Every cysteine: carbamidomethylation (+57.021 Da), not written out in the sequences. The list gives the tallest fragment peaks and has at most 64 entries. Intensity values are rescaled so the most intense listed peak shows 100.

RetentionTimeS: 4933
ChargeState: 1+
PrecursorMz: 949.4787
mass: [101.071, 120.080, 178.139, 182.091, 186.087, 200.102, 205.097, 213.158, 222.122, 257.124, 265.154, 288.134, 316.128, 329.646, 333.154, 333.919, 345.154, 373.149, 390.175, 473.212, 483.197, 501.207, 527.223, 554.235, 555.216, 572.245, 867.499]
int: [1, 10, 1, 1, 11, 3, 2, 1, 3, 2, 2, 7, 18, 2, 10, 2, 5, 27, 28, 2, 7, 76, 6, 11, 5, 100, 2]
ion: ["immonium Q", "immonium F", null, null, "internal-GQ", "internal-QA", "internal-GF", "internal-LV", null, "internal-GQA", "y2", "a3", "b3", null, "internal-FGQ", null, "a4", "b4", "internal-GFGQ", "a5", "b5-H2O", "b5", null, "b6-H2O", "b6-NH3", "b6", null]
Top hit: (-17.03)-QGFGQALVF (99%)
Modified residues: cyclisation to pyroglutamate on the N-terminus; Monoisotopic mass: 948.4705 Da; Error: +1.0 ppm; Cleavages seen: 5 of 8; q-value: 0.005; Neutral mass: 948.471 Da

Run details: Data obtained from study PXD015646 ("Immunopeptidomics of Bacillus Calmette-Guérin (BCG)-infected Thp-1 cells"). Sample conditions: organism: Homo sapiens infected with Mycobacterium bovis BCG; strain: THP-1; material: macrophage-like cells (PMA-differentiated); treatment: infection with BCG-GFP; extract: HLA class I-bound peptides (W6/32 immunoprecipitation); fraction: pooled even HPLC fractions. The peptides went into the measurement without being digested by a protease. The instrument was Orbitrap Fusion Lumos.